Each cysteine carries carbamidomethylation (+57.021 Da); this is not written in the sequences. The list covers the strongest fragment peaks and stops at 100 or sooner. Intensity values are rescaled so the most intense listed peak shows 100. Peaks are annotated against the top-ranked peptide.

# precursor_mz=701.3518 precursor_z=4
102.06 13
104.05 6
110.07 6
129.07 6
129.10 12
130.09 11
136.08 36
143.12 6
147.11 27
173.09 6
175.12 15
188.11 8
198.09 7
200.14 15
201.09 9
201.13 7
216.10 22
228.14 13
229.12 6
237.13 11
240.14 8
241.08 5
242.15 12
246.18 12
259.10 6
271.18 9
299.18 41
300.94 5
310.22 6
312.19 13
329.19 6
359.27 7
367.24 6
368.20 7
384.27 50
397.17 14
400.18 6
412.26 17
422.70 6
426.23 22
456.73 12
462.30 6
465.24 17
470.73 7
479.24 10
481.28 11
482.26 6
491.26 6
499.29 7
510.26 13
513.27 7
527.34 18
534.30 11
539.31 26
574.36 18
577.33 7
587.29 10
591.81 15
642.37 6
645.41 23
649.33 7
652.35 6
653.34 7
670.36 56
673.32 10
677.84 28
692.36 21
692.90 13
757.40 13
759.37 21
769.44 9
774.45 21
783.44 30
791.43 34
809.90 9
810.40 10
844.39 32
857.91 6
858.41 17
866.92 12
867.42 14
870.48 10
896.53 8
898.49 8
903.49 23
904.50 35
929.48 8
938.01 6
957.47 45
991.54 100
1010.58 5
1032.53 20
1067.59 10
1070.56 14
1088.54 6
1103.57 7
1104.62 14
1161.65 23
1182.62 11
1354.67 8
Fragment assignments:
mz,ion
175.12,y1
312.19,y2
426.23,y3
539.31,y4
670.36,y5
783.44,y6
896.53,y7
1010.58,y8
1067.59,y9
534.30,y9++
1182.62,y10
591.81,y10++
649.33,y11++
1354.67,y12
677.84,y12++
759.37,y13++
809.90,y14++
866.92,y15++
397.17,b3
510.26,b4
673.32,b5
844.39,b7
422.70,b7++
957.47,b8
479.24,b8++
1070.56,b9
857.91,y15-H2O++
858.41,y15-NH3++
470.73,b8-NH3++
482.26,a4
929.48,a8
329.19,internal LNT
104.05,immonium M
110.07,immonium H
136.08,immonium Y
810.40,y14++ isotope
867.42,y15++ isotope
Best match: VCHLYGNLLNTYGDN[+0.9840]GNLLMLNHR
ID confidence: 99%
Modified residues: deamidation on N15
Backbone bonds with an ion: 20 of 23

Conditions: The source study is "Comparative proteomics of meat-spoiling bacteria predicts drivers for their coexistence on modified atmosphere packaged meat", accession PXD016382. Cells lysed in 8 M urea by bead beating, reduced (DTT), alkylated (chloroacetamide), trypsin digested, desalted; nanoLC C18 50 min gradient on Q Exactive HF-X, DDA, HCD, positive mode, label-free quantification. The sample was digested using trypsin. These are HCD spectra acquired on Q Exactive HF-X.